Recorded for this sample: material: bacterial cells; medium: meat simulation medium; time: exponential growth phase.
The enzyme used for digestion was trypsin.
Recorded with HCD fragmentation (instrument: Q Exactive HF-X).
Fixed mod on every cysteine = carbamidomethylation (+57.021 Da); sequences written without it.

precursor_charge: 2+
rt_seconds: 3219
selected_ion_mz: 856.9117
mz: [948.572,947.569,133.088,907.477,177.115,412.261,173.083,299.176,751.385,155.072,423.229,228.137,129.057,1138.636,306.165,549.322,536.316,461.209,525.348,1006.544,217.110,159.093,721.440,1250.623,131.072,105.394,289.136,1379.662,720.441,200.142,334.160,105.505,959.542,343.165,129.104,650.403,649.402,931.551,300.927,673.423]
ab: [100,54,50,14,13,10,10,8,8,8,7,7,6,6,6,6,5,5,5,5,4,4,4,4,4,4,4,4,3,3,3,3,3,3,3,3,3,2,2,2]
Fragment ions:
549.322 → y_5
751.385 → y_7 +SN[Deamidated]
907.477 → y_9 +GV
1006.544 → y_10 +V
1250.623 → y_12 +DE
1379.662 → y_13 +E
334.160 → b_2 +WF
306.165 → a_2
159.093 → imm. W
Suggested sequence: WFEDEVGVSN[Deamidated]GAFVR [0.90]
Mods: deamidation on N10
Elemental formula: C78H109N19O25
Calculated mass: 1711.7842 Da
Precursor mass error: +14.4 ppm
Explained intensity: 14%
Backbone bonds with an ion: 6 of 14
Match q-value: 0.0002
Taxon: Carnobacterium divergens
Measured neutral mass: 1711.809 Da
Residues whose order the peaks leave open: W1-F2, D4-E5, G7-V8, S9-N10, G11-R15